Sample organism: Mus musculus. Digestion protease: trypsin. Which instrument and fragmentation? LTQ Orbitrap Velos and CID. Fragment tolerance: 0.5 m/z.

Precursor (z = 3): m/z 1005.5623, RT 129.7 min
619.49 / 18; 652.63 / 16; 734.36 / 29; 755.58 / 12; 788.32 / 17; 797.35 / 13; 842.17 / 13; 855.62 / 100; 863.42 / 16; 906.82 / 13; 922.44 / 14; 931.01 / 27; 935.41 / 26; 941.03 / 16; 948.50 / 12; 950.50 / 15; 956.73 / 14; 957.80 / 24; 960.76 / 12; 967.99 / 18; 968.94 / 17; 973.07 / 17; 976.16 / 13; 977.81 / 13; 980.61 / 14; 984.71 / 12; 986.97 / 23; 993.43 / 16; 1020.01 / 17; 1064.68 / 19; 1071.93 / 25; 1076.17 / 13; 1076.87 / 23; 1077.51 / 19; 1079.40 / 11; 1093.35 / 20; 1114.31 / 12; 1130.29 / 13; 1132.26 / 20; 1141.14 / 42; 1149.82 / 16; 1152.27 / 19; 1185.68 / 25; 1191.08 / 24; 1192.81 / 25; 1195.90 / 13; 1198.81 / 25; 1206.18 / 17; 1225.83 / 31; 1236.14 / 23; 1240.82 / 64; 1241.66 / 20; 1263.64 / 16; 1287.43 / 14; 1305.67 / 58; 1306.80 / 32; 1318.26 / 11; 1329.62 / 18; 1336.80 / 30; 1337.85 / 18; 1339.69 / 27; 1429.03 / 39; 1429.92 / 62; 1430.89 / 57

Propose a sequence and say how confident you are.
(+229.16)-LFEDELTLDNLTRPQLVALC(+125.05)K(+229.16)
Assignment confidence: 99%
Competing matches: none found

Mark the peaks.
y12^2+ (855.62), b9 (1305.67), y17^2+ (1141.14), b9 M+1 (1306.80), y8 (1225.83), y20^2+ (1336.80), b4 (734.36), y18^2+ (1198.81), y16^2+ (1076.87), b16^2+ (1064.68), b7 (1077.51), b3 (619.49), y4 (788.32), b19^2+ (1206.18), b5 (863.42), b18^2+ (1149.82), b17^2+ (1114.31)

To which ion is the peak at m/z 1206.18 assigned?
m/z 1206.18 = b19^2+; the first 19 residues (LFEDELTLDNLTRPQLVAL), charge 2+.

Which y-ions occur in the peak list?
y4, y8, y12, y16, y17, y18 and y20.

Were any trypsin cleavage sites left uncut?
Missed cleavages: none.